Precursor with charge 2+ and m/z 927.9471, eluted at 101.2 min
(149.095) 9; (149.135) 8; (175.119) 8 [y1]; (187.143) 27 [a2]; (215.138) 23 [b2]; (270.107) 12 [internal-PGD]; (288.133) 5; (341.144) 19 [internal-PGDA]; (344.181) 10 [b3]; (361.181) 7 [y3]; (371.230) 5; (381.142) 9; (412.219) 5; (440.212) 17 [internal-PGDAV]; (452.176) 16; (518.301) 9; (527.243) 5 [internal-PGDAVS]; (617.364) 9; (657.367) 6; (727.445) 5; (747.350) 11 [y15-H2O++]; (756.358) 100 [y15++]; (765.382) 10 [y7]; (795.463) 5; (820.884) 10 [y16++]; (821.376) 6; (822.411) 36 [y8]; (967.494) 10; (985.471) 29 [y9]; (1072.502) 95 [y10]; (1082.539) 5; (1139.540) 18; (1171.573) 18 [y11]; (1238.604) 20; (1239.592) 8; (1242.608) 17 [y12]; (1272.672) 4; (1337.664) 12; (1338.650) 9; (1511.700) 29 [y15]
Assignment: TIEPGDAVSYGGTFVADR (0.99)
Elemental formula: C81H123N21O29 | Theoretical neutral mass: 1853.8796 Da | Mass error: +0.0 ppm | Cleavages seen: 10 of 17 | Protein: Alanine racemase (alr, A0ABV1DBP7) | Residues: 258-275 | Protein's organism: Enterocloster hominis | Precursor neutral mass: 1853.880 Da

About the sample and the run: The sample: material: cell lysate; treatment: vehicle (DMSO); time: 4 h. Cleaved with trypsin. Tandem mass spectra were obtained on Orbitrap Fusion.